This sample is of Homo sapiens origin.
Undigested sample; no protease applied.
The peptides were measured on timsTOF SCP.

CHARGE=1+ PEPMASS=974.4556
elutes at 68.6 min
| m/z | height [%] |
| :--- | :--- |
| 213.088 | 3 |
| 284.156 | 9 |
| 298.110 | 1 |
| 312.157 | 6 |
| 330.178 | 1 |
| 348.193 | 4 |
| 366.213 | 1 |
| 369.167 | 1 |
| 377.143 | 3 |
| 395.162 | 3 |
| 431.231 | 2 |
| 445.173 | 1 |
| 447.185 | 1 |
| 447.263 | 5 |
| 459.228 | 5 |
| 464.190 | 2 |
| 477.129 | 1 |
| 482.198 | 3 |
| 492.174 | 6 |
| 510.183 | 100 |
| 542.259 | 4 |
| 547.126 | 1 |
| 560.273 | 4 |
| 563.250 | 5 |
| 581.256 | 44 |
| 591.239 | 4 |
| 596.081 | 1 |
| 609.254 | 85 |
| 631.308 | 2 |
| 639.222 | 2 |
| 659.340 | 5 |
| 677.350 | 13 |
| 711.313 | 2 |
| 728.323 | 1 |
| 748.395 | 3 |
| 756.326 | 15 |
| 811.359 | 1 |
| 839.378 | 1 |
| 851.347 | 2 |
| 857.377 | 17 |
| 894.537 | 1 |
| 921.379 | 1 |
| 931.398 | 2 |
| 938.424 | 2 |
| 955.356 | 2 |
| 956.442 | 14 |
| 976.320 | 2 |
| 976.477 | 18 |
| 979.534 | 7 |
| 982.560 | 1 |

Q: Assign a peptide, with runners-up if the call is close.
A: [-17.0265]-QDAPDVFTV
Estimated probability: 0.99

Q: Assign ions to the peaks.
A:
366.213 y3
677.350 y6
748.395 y7
298.110 b3
395.162 b4
510.183 b5
609.254 b6
756.326 b7
857.377 b8
348.193 y3-H2O
447.263 y4-H2O
659.340 y6-H2O
377.143 b4-H2O
492.174 b5-H2O
591.239 b6-H2O
839.378 b8-H2O
482.198 a5
581.256 a6
728.323 a7
956.442 precursor-H2O
213.088 int(PD)
312.157 int(PDV)
459.228 int(PDVF)
560.273 int(PDVFT)

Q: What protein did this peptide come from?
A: Protein mono-ADP-ribosyltransferase PARP4 (PARP4, Q9UKK3), residues 708 to 716.

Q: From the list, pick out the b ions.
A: b3, b4, b5, b6, b7 and b8.

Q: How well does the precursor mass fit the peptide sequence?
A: Computed m/z 974.4466, giving +9.3 ppm error.